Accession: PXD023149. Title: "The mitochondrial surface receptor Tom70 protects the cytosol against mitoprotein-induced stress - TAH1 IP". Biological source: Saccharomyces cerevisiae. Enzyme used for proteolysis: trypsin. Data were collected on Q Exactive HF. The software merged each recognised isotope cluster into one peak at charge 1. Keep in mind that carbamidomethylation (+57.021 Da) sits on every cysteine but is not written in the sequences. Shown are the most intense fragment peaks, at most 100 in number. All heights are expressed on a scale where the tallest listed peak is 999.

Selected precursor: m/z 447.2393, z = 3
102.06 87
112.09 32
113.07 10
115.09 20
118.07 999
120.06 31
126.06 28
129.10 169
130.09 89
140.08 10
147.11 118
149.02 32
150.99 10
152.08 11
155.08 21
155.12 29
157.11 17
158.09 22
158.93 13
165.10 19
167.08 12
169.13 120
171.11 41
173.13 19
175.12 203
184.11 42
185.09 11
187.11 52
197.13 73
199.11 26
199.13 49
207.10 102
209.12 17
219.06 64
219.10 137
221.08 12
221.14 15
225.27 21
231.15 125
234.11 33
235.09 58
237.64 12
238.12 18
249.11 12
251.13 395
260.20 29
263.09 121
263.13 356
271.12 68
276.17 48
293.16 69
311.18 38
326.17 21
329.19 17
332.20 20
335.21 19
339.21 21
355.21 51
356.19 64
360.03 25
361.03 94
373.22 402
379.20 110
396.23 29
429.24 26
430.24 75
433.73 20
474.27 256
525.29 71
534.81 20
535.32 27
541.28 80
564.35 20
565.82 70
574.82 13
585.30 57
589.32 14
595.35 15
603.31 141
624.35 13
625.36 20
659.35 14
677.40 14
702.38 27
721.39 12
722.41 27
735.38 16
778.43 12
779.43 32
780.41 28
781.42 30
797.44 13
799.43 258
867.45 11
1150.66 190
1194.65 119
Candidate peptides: {"KLMTDYKDIGR": 0.40, "something unlisted": 0.60}
Labelled peaks: 373.22 [b3], 474.27 [b4], 175.12 [y1], 356.19 [b3-17], 187.11 [b3^2+], 355.21 [b3-18], 158.09 [y1-17], 237.64 [b4^2+]